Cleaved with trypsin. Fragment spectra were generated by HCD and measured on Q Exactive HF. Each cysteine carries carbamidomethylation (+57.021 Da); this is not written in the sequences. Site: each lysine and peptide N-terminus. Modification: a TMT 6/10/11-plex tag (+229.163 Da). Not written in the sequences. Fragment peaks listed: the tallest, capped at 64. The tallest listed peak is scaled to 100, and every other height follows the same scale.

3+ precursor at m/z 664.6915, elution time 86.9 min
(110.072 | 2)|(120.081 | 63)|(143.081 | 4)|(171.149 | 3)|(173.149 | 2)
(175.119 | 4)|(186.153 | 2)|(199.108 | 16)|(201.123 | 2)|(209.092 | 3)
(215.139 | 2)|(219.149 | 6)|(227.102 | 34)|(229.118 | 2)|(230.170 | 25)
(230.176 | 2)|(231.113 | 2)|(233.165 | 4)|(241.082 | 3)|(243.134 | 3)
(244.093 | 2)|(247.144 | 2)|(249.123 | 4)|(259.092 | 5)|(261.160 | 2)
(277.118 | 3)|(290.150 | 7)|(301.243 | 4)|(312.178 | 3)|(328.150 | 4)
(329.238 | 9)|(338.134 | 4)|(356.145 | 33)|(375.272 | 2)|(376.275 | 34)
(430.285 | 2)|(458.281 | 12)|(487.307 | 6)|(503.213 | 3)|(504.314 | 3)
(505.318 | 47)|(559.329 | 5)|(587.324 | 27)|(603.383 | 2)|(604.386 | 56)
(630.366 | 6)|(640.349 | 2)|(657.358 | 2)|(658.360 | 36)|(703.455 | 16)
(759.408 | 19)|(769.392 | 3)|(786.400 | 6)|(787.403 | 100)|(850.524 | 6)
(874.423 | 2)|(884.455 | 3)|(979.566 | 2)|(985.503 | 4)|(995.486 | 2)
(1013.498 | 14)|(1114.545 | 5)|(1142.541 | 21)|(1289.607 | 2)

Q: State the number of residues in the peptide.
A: The peptide is 13 residues long.

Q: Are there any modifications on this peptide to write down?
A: Nope.

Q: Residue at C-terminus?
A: Lysine (K).

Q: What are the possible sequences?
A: VEEAEPEEFVVEK 0.99

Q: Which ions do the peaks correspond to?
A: 120.081 is immonium F, 199.108 is EP-CO internal, 201.123 is VE-CO internal, 209.092 is EP-H2O internal, 219.149 is FV-CO internal, 227.102 is EP internal, 229.118 is VE internal, 230.170 is tag ion, 241.082 is EE-H2O internal, 247.144 is FV internal, 249.123 is EF-CO internal, 259.092 is EE internal, 277.118 is EF internal, 301.243 is a1+, 329.238 is b1+, 338.134 is EPE-H2O internal, 356.145 is EPE internal, 376.275 is y1+, 430.285 is a2+, 458.281 is b2+, 487.307 is y2-H2O+, 503.213 is PEEF internal, 505.318 is y2+, 559.329 is a3+, 587.324 is b3+, 604.386 is y3+, 630.366 is a4+, 640.349 is b4-H2O+, 658.360 is b4+, 703.455 is y4+, 759.408 is a5+, 769.392 is b5-H2O+, 787.403 is b5+, 850.524 is y5+, 884.455 is b6+, 979.566 is y6+, 985.503 is a7+, 995.486 is b7-H2O+, 1013.498 is b7+, 1114.545 is a8+, 1142.541 is b8+, 1289.607 is b9+

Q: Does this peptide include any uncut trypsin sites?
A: No site was missed.